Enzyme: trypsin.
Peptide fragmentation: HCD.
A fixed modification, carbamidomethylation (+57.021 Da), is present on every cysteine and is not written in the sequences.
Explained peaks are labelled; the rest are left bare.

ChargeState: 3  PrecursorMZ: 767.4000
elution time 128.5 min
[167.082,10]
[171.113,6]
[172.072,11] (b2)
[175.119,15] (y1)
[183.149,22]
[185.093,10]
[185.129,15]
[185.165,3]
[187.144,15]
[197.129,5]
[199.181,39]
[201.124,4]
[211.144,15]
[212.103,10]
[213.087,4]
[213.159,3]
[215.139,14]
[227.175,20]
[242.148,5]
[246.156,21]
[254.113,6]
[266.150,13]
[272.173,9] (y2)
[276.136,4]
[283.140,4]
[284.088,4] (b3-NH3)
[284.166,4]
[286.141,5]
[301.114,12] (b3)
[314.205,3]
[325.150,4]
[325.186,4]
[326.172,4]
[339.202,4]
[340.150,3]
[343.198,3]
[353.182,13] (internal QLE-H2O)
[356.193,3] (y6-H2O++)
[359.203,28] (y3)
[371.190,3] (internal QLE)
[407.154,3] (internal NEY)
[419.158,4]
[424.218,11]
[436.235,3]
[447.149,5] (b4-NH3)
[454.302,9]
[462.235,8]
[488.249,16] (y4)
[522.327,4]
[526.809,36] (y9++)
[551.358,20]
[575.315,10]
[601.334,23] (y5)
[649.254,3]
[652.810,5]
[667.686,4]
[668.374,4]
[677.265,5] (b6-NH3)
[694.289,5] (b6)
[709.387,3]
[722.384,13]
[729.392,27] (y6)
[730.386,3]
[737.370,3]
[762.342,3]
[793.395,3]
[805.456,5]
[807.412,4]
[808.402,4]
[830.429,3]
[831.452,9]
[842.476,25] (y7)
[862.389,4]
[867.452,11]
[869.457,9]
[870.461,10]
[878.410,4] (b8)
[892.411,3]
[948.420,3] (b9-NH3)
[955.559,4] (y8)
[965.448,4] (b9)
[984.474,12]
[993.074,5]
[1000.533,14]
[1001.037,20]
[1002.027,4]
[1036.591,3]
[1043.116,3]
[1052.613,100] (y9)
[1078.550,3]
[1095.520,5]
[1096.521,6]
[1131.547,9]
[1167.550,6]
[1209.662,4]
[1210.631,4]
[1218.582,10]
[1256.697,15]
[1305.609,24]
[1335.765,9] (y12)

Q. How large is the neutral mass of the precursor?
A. Neutral mass = 3 × (m/z − 1.00728) = 2299.178 Da.

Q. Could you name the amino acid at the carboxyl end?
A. R = arginine.

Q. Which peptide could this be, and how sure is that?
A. GNEYMVLASPSVPLLQLESPR [99%]